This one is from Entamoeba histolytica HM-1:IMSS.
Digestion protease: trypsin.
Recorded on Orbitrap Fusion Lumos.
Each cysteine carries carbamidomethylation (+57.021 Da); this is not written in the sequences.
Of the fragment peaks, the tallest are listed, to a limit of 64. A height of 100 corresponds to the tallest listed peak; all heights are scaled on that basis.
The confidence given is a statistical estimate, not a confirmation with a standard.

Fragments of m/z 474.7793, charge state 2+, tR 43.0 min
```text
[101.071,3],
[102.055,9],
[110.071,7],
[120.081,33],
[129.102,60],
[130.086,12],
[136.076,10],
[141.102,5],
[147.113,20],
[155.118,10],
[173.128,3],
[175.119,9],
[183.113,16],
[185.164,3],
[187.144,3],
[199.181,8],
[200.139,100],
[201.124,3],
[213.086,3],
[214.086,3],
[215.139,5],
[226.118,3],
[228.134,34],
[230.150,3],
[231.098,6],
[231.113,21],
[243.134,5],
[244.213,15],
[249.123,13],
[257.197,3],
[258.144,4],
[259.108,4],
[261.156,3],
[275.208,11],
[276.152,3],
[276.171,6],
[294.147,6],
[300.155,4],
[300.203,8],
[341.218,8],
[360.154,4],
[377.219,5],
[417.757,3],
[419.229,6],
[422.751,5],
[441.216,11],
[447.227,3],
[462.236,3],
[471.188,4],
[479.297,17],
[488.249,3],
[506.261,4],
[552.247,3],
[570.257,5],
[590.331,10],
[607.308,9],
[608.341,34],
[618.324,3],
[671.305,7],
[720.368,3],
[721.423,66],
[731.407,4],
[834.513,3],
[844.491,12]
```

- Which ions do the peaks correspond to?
  200.14 -> a2, 721.42 -> y6, 129.10 -> y1-H2O, 228.13 -> b2, 608.34 -> y5, 120.08 -> immonium F, 147.11 -> y1, 479.30 -> y4, 130.09 -> y1-NH3, 275.21 -> y2, 590.33 -> y5-H2O, 102.06 -> immonium E, 341.22 -> b3, 276.17 -> int(FK), 215.14 -> int(IE-CO), 243.13 -> int(IE), 300.16 -> int(IEG), 417.76 -> y7 2+, 257.20 -> y2-H2O, 447.23 -> int(IEGF), 462.24 -> int(EGFK), 834.51 -> y7

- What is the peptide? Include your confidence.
  NLIEGFKK (confident, 99%)

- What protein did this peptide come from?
  Uncharacterized protein (EHI_068510, C4LU42), residues 385 to 392.

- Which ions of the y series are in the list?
  y1, y2, y4, y5, y6 and y7.